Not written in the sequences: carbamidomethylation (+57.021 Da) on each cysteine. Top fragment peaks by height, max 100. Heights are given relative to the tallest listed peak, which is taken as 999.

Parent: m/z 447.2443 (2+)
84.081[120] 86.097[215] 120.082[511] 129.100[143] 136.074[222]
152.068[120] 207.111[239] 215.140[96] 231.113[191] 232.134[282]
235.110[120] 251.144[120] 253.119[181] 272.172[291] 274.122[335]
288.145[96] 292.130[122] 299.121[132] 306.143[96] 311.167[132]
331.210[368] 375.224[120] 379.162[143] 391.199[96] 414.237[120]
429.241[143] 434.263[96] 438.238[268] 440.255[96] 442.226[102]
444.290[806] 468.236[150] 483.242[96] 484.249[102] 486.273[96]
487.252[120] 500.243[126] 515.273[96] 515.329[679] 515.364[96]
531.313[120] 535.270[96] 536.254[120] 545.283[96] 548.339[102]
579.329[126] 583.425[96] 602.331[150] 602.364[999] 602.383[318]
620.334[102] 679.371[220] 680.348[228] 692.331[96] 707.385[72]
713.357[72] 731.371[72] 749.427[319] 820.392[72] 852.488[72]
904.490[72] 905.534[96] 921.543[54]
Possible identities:
1. GSFSALVGR	99%
Molecular formula: C39H64N12O12
Theoretical neutral mass: 892.4767 Da
Error: -2.9 ppm
Share of listed intensity explained: 45%
From protein: Cullin-4A (CUL4A, Q13619)
Residues: 9-17
Precursor neutral mass: 892.474 Da
Identified fragments:
  86.097 L/I immonium
  120.082 F immonium
  235.110 internal SF
  274.122 b(3)-H2O
  292.130 b(3)
  306.143 internal FSA
  331.210 y(3)
  375.224 y(7)++
  379.162 b(4)
  438.238 parent-H2O++
  444.290 y(4)
  515.329 y(5)
  602.364 y(6)
  749.427 y(7)

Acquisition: Biological source: Homo sapiens. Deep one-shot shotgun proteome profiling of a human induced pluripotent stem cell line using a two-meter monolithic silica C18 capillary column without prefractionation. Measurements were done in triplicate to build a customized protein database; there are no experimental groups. Experimental condition: strain: induced pluripotent stem cell line 606A1, passage 46; material: cell lysate. Digestion was done with trypsin. Source instrument: TripleTOF 5600.